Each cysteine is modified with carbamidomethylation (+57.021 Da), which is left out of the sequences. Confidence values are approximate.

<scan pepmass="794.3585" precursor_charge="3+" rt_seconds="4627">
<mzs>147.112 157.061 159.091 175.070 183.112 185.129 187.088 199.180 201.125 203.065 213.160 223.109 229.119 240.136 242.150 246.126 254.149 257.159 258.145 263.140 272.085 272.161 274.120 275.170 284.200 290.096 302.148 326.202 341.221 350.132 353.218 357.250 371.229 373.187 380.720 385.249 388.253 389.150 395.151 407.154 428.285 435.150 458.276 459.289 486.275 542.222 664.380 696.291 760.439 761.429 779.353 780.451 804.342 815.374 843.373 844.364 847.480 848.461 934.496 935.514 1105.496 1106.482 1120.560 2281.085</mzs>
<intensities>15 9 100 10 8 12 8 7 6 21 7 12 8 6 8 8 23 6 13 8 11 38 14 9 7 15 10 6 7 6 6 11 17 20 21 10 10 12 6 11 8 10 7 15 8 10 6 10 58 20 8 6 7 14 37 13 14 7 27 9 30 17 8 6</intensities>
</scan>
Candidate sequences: {"SDSYFSWSDWWSSPGFAIQK": "confident"}
Modified residues: none | Calculated mass: 2380.0437 Da | Neutral mass: 2380.054 Da | Residues whose order the peaks leave open: S1-D2, Y4-W11, P14-F16
Annotation: [(147.112, "y1"), (159.091, "W immonium"), (175.070, "a2"), (185.129, "internal AI"), (203.065, "b2"), (242.150, "internal IQ"), (257.159, "y2-18"), (258.145, "y2-17"), (272.085, "b3-18"), (274.120, "internal SW"), (275.170, "y2"), (290.096, "b3"), (302.148, "internal PGF"), (371.229, "y3-17"), (373.187, "internal PGFA"), (380.720, "y7^2+"), (388.253, "y3"), (435.150, "b4-18"), (459.289, "y4"), (760.439, "y7"), (934.496, "y9")]

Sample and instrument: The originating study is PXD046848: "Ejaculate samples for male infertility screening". The sample comes from Homo sapiens. Recorded for this sample: material: spermatozoa; clinical group: healthy normozoospermic fertile. Enzyme: trypsin. Data acquired on Q Exactive HF.